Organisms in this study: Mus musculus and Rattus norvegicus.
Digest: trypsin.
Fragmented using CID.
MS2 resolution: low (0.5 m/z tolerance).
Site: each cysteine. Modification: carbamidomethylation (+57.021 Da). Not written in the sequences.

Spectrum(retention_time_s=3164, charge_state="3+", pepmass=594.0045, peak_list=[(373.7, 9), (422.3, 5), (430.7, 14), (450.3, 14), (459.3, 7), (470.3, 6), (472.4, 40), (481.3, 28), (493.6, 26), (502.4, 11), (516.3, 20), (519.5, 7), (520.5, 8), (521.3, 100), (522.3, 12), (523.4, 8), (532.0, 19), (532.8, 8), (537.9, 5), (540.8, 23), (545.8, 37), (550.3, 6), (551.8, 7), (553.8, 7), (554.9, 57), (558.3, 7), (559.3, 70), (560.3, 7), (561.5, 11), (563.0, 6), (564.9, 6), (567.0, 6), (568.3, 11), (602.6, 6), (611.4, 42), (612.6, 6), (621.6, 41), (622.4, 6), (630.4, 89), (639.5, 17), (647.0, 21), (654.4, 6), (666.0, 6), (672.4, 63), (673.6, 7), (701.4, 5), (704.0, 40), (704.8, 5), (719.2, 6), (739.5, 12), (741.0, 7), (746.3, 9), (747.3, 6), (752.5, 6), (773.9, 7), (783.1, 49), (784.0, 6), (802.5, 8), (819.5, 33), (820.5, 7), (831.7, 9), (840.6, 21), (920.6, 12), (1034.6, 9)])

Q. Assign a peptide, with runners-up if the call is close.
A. RGHVAPQNTFLGTIIR - 99%

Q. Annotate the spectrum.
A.
m/z 502.4: y4
m/z 559.3: y5
m/z 672.4: y6
m/z 819.5: y7
m/z 920.6: y8
m/z 1034.6: y9
m/z 630.4: y11²⁺
m/z 666.0: y12²⁺
m/z 450.3: b4
m/z 521.3: b5
m/z 746.3: b7
m/z 373.7: b7²⁺
m/z 430.7: b8²⁺
m/z 481.3: b9²⁺
m/z 554.9: b10²⁺
m/z 611.4: b11²⁺
m/z 654.4: y6-H2O
m/z 472.4: b9-H2O²⁺
m/z 545.8: b10-H2O²⁺
m/z 522.3: b5 iso1
m/z 560.3: y5 iso1
m/z 673.6: y6 iso1
m/z 820.5: y7 iso1

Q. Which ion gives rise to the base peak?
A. m/z 521.3 is due to b5, that is, the first 5 residues (RGHVA), charge 1+.

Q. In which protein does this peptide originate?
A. Voltage-gated inwardly rectifying potassium channel KCNH7 (Kcnh7, Q9ER47, Mus musculus), residues 5 to 20; number of other genes with the same peptide: 1.